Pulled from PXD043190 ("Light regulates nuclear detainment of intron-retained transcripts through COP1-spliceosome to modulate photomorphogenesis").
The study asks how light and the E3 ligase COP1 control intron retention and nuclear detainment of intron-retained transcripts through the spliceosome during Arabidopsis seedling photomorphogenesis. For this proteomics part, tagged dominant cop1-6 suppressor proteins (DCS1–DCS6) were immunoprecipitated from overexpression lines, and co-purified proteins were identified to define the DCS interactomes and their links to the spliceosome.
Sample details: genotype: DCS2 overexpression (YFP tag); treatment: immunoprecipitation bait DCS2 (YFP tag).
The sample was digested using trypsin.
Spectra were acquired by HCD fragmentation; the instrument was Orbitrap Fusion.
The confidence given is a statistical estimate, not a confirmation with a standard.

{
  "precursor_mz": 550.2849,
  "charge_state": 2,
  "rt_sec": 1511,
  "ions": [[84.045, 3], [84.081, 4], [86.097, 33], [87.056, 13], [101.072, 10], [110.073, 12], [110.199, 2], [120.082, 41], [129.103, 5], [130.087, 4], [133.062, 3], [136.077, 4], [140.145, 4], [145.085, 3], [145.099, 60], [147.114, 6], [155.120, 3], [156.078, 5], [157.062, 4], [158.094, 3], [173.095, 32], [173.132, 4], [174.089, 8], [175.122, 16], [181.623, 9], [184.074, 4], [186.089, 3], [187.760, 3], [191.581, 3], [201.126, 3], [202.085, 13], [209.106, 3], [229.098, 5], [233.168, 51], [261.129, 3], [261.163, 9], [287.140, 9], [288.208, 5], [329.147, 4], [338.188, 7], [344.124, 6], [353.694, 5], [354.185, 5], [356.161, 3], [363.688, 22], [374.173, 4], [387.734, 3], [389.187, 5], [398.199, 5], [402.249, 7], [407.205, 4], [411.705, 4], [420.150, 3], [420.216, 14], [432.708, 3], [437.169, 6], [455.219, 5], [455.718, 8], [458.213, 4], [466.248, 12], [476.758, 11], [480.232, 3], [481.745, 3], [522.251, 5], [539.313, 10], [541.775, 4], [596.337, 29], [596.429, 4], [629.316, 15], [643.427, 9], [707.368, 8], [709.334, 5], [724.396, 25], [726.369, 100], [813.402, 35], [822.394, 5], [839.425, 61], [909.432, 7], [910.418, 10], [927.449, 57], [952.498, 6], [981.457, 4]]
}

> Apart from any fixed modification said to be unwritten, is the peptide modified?
No modifications to list.

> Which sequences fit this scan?
1. FIDQGHNLR (firm)

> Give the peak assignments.
84.045: imm(Q-NH3), 86.097: imm(L/I), 87.056: imm(N), 101.072: imm(Q), 110.073: imm(H), 120.082: imm(F), 158.094: y1-NH3, 175.122: y1, 233.168: a2, 261.163: b2, 288.208: y2, 354.185: y6-NH3²⁺, 402.249: y3, 411.705: y7-NH3²⁺, 420.216: y7²⁺, 476.758: y8²⁺, 539.313: y4, 541.775: precursor-NH3²⁺, 596.337: y5, 707.368: y6-NH3, 724.396: y6, 822.394: y7-NH3, 839.425: y7, 952.498: y8